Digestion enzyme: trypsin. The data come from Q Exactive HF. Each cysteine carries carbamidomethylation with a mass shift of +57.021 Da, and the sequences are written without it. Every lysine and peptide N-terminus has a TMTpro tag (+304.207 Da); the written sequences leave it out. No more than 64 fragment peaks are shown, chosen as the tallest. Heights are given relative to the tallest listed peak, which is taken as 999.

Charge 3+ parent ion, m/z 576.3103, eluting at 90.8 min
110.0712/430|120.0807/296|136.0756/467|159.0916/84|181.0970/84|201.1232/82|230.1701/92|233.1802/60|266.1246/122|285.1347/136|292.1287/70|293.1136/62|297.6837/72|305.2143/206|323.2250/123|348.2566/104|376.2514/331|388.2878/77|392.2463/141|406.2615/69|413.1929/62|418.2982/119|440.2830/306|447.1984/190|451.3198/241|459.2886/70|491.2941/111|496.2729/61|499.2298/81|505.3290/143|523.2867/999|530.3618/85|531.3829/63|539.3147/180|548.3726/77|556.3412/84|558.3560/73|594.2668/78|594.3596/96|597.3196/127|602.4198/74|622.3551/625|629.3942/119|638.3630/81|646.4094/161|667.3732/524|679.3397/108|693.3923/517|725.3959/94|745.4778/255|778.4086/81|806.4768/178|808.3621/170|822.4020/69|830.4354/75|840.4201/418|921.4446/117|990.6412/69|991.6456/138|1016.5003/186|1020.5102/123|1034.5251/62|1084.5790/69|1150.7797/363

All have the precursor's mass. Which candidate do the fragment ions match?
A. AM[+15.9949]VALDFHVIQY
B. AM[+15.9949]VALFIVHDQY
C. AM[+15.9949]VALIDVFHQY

It is C, AM[+15.9949]VALIDVFHQY.

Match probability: 99%
What each peak is: 110.0712 [H immonium]; 120.0807 [F immonium]; 136.0756 [Y immonium]; 266.1246 [internal-HQ]; 285.1347 [internal-FH]; 292.1287 [y2-H2O]; 293.1136 [y2-NH3]; 305.2143 [tag ion]; 348.2566 [a1]; 376.2514 [b1]; 413.1929 [internal-FHQ]; 447.1984 [y3]; 459.2886 [b2-CH4SO]; 499.2298 [internal-DVFH]; 523.2867 [b2]; 558.3560 [b3-CH4SO]; 594.2668 [y4]; 594.3596 [a3]; 622.3551 [b3]; 629.3942 [b4-CH4SO]; 693.3923 [b4]; 806.4768 [b5]; 808.3621 [y6]; 921.4446 [y7]; 1034.5251 [y8]